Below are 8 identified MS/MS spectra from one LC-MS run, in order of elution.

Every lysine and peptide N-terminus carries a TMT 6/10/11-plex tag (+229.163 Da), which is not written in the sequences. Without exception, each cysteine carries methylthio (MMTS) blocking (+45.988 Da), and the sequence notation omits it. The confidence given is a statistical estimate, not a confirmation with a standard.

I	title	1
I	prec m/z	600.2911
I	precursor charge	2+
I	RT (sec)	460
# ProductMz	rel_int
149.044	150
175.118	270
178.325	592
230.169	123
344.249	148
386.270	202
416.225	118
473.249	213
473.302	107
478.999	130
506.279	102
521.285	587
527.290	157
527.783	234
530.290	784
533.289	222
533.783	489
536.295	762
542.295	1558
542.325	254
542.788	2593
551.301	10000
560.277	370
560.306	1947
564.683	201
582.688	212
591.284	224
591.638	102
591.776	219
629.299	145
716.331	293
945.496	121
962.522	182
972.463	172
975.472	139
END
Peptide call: RSS[Phospho]SGGPSR
Conf.: 0.95
PTMs: phosphorylation on S3
Precursor error: +1.5 ppm
Bond coverage: 6 of 8
Annotation:
  551.30 p-H3PO4++
  560.28 y6
  716.33 y8-H3PO4
  175.12 y1
  542.33 b3-H3PO4
  591.28 p-H2O++
  591.78 p-NH3++
  473.25 y5
  386.27 b1
  629.30 y7-H3PO4
  230.17 whole tag
  416.23 y4
  473.30 b2

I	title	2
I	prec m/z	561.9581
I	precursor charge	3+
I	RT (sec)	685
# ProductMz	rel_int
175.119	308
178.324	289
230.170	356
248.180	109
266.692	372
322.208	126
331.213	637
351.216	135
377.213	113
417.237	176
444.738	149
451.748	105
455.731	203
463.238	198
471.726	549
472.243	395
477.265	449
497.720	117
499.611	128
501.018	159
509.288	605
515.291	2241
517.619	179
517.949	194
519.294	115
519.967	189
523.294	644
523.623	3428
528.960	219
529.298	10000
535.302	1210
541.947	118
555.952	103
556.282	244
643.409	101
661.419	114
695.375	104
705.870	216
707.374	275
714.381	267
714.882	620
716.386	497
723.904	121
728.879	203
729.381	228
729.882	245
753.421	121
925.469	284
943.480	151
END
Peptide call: SRPNS[Phospho]GDEKR
Conf.: 0.90
Next best: S[Phospho]RPNSGDEKR (confidence 0.05)
The fragments leave the site open.
PTMs: phosphorylation on S5
Precursor error: +1.1 ppm
Bond coverage: 4 of 9
Annotation for the leading candidate:
  529.30 p-H3PO4+++
  331.21 y3++
  266.69 y2++
  230.17 whole tag
  175.12 y1
  925.47 b7-H3PO4
  556.28 p-NH3+++
  463.24 b7-H3PO4++
  417.24 y5++
  322.21 y3-H2O++
  753.42 b5-H3PO4
  661.42 y3
  377.21 b5-H3PO4++
  451.75 y6-H3PO4++
  555.95 p-H2O+++
  643.41 y3-H2O

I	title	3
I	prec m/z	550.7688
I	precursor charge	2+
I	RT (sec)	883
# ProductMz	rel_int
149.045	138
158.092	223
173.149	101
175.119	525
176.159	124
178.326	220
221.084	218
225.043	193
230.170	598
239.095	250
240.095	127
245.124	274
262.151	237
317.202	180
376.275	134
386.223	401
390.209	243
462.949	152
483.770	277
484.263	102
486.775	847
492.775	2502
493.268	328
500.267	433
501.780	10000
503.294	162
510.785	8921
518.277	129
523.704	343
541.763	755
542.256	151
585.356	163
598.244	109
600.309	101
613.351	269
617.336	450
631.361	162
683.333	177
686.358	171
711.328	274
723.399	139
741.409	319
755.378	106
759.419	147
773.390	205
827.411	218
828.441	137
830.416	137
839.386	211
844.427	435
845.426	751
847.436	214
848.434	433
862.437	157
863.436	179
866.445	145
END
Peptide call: SS[Phospho]NLQSR
Conf.: 0.98
PTMs: phosphorylation on S2
Precursor error: +0.4 ppm
Bond coverage: 6 of 6
Annotation:
  501.78 p-H3PO4++
  541.76 p-H2O++
  230.17 whole tag
  175.12 y1
  617.34 y5
  500.27 b3-H3PO4
  386.22 b2-H3PO4
  741.41 b5-H3PO4
  245.12 y2-NH3
  711.33 b4
  613.35 b4-H3PO4
  390.21 y3
  262.15 y2
  158.09 y1-NH3
  839.39 b5
  317.20 b1
  683.33 a4
  686.36 y6-H3PO4
  503.29 y4
  542.26 p-NH3++
  828.44 b6-H3PO4
  598.24 b3
  600.31 y5-NH3

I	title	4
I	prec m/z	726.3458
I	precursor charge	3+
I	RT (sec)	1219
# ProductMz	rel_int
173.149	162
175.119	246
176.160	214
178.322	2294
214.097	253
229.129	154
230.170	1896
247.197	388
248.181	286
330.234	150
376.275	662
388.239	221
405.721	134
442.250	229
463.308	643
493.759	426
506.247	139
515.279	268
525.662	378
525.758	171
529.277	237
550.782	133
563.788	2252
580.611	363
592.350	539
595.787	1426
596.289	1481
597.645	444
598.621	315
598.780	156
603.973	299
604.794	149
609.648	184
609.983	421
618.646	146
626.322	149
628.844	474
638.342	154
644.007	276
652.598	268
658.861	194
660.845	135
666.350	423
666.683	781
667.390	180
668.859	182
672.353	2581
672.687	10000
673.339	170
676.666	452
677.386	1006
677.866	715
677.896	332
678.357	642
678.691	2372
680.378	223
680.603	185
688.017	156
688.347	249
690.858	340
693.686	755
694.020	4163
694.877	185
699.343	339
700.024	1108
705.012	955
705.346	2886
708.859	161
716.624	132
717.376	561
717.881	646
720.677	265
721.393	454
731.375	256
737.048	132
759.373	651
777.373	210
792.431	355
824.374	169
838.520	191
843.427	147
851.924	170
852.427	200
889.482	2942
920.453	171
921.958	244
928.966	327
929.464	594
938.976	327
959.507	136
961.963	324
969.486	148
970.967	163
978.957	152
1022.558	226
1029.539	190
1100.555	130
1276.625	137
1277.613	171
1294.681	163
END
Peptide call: M[Oxidation]ETSEARAS[Phospho]PAEESK
Conf.: 0.99
PTMs: oxidation on M1 and phosphorylation on S9
Precursor error: +1.4 ppm
Bond coverage: 8 of 14
Annotation:
  889.48 y6
  230.17 whole tag
  596.29 b9-H3PO4++ isotope
  595.79 b9-H3PO4++
  705.01 p-CH4SO+++
  693.69 p-H3PO4+++
  376.28 y1
  759.37 b5-CH4SO
  463.31 y2
  592.35 y3
  628.84 y10-H3PO4++
  721.39 y4
  792.43 y5
  515.28 y8-H3PO4++
  442.25 b2-CH4SO
  852.43 y14-H3PO4++ isotope
  1029.54 y8-H3PO4
  525.76 b7++
  851.92 y14-H3PO4++
  506.25 b2

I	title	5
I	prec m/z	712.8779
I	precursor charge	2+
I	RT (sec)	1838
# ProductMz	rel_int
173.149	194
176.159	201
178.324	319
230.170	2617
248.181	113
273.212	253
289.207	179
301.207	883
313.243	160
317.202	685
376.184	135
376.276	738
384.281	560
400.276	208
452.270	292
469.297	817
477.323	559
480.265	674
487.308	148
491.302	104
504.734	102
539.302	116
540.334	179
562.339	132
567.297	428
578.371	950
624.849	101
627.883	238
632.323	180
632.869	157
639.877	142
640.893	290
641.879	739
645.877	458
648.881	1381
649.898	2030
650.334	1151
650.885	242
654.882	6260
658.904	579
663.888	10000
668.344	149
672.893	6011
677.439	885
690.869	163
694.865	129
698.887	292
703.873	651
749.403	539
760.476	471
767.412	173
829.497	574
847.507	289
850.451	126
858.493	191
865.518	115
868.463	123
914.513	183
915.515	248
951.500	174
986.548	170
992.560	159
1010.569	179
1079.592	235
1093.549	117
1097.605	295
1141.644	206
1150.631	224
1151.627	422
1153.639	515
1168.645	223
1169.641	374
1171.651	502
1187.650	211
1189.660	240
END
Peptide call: SYST[Phospho]VTTK
Conf.: 0.90
Next best: SYSTVT[Phospho]TK (confidence 0.05)
The fragments leave the site open.
PTMs: phosphorylation on T4
Precursor error: +3.3 ppm
Bond coverage: 7 of 7
Annotation for the leading candidate:
  663.89 p-H3PO4++
  230.17 whole tag
  650.33 b4-H3PO4
  578.37 y3
  677.44 y4
  376.28 y1
  317.20 b1
  480.27 b2
  703.87 p-H2O++
  477.32 y2
  749.40 b5-H3PO4
  760.48 y5-H3PO4
  567.30 b3
  452.27 a2
  847.51 y6-H3PO4
  289.21 a1
  1010.57 y7-H3PO4
  951.50 b7-H3PO4
  850.45 b6-H3PO4
  539.30 a3

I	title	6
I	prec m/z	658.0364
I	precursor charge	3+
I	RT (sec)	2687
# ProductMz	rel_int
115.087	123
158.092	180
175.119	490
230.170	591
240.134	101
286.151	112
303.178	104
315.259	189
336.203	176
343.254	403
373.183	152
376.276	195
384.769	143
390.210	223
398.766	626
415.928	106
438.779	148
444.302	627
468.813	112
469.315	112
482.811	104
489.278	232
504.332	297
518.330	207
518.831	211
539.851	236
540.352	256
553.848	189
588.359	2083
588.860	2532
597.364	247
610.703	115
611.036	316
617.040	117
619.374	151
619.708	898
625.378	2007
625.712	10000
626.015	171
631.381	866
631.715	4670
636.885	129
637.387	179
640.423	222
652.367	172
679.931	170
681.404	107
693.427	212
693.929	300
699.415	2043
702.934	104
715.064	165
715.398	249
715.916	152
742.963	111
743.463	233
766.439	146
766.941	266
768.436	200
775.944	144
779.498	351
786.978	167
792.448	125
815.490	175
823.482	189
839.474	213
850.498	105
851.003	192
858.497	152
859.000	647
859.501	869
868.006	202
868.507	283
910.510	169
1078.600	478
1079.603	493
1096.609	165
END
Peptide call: LTPVRPAAAS[Phospho]PIVSGAR
Conf.: 0.99
PTMs: phosphorylation on S10
Precursor error: +0.2 ppm
Bond coverage: 12 of 16
Annotation:
  588.86 b10-H3PO4++ isotope
  588.36 b10-H3PO4++
  699.42 y7
  625.38 p-H3PO4+++
  444.30 b2
  398.77 b5++
  230.17 whole tag
  1079.60 y12-H3PO4 isotope
  175.12 y1
  1078.60 y12-H3PO4
  343.25 b1
  779.50 b5-NH3
  693.93 b12-H3PO4++ isotope
  766.94 y16-H3PO4++ isotope
  489.28 y5
  390.21 y4
  640.42 b4
  839.47 y9-H3PO4
  693.43 b12-H3PO4++
  518.83 b8++ isotope
  518.33 b8++
  768.44 y8-H3PO4
  315.26 a1
  553.85 b9++
  158.09 y1-NH3
  637.39 b11-H3PO4++ isotope
  652.37 p-NH3+++
  910.51 y10-H3PO4
  715.92 y15-H3PO4++
  373.18 y4-NH3
  438.78 b6-NH3++
  766.44 y16-H3PO4++
  636.89 b11-H3PO4++
  286.15 y3-NH3
  742.96 b13-H3PO4++
  681.40 y7-H2O
  303.18 y3
  482.81 b7++
  240.13 PAA internal

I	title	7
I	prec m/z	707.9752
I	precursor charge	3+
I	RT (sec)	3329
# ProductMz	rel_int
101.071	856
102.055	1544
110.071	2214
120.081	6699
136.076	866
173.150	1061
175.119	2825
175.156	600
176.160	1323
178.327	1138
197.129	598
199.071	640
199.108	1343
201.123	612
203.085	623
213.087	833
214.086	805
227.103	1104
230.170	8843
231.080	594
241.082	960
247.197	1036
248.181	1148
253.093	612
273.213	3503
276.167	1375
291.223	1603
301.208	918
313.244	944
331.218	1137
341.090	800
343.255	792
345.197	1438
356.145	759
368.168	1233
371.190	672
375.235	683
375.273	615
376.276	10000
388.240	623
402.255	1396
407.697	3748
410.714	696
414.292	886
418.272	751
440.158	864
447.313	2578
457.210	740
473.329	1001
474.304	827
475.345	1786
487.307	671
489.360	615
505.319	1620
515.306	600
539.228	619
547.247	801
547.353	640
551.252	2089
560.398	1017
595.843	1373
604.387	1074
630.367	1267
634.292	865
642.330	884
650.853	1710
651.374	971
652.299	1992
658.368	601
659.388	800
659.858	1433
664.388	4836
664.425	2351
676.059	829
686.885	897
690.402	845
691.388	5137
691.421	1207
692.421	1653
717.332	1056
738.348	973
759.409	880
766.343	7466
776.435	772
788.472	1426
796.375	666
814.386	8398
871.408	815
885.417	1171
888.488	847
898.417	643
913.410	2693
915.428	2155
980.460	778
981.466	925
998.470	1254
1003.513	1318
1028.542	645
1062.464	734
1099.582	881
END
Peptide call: TACTNFM[Oxidation]M[Oxidation]TPY[Phospho]VVTR
Conf.: 0.99
PTMs: oxidation on M7, oxidation on M8 and phosphorylation on Y11
Precursor error: +1.4 ppm
Bond coverage: 14 of 14
Annotation:
  230.17 whole tag
  814.39 y6
  766.34 b5
  120.08 immonium F
  407.70 y6++
  175.12 y1
  913.41 b6
  915.43 y7
  551.25 b3
  652.30 b4
  402.26 b2
  276.17 y2
  998.47 y8-CH4SO
  885.42 a6
  331.22 b1
  717.33 y5
  738.35 a5
  136.08 immonium Y
  634.29 b4-H2O
  440.16 PY[Phospho]V internal
  474.30 y4
  1062.46 y8
  375.24 y3
  796.38 y6-H2O
  539.23 PY[Phospho]VV internal

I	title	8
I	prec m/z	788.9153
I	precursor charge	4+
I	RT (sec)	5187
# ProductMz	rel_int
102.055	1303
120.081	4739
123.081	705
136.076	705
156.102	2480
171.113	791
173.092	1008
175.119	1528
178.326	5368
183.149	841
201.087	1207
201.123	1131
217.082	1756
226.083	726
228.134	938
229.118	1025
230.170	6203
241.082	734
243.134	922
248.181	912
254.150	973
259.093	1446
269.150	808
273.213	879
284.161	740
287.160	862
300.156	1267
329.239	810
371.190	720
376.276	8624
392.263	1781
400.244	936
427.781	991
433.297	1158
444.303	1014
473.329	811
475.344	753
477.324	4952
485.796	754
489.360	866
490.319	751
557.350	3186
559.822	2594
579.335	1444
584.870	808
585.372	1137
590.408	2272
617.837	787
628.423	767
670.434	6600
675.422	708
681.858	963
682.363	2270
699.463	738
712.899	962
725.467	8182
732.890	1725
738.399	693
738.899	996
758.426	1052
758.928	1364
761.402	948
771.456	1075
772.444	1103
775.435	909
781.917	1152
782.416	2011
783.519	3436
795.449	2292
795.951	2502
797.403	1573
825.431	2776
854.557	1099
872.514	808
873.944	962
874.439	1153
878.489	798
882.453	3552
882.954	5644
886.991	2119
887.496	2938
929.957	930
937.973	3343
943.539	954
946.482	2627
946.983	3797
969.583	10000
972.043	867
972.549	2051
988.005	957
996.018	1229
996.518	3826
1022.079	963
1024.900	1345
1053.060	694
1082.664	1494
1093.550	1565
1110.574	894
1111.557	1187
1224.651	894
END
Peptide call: VVELLADIVQNS[Phospho]SLEDSQIEKER
Conf.: 0.85
Next best: VVELLADIVQNSS[Phospho]LEDSQIEKER (confidence 0.10)
The fragments leave the site open.
PTMs: phosphorylation on S12
Precursor error: -3.1 ppm
Bond coverage: 12 of 22
Annotation for the leading candidate:
  969.58 b7
  670.43 b4
  230.17 whole tag
  783.52 b5
  557.35 b3
  559.82 y7++
  782.42 y11++ isotope
  175.12 y1
  1082.66 b8
  102.06 immonium E
  781.92 y11++
  854.56 b6
  738.90 y10++ isotope
  681.86 y9++
  329.24 b1
  738.40 y10++

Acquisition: The sample was prepared from Mus musculus. Experimental condition: strain: C57BL/6J; material: quadriceps muscle; extract: TiO2 phosphopeptide enrichment (acetyl-lysine flow-through); sex: male; mixed groups: young, aged, aged + Corylin, pooled reference. Enzyme: trypsin. Instrument: Orbitrap Fusion Lumos.